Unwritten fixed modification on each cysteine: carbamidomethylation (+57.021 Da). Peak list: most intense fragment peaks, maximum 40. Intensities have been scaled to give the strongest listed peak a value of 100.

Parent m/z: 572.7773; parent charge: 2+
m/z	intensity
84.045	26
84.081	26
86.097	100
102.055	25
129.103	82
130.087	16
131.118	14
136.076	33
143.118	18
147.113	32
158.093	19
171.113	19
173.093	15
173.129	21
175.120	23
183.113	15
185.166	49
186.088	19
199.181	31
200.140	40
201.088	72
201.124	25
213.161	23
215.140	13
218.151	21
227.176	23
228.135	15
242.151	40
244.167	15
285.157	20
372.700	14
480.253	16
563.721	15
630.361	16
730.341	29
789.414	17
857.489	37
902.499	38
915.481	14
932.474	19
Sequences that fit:
  ILEEQNQAEA	60%
Peak identities:
- imm. E-H2O, 84.045
- imm. L/I, 86.097
- imm. E, 102.055
- a(2), 199.181
- y(2)-H2O, 201.088
- b(2), 227.176

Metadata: Recorded for this sample: organism: mouse cecal microbiota; treatment: 100% U-13C glucose labelling; medium: deoxygenated M9 medium with 0.3 g/L sodium thioglycolate; setting: anaerobic incubation. Proteins were digested with trypsin. MS instrument: Orbitrap Fusion Lumos | fragmentation: HCD.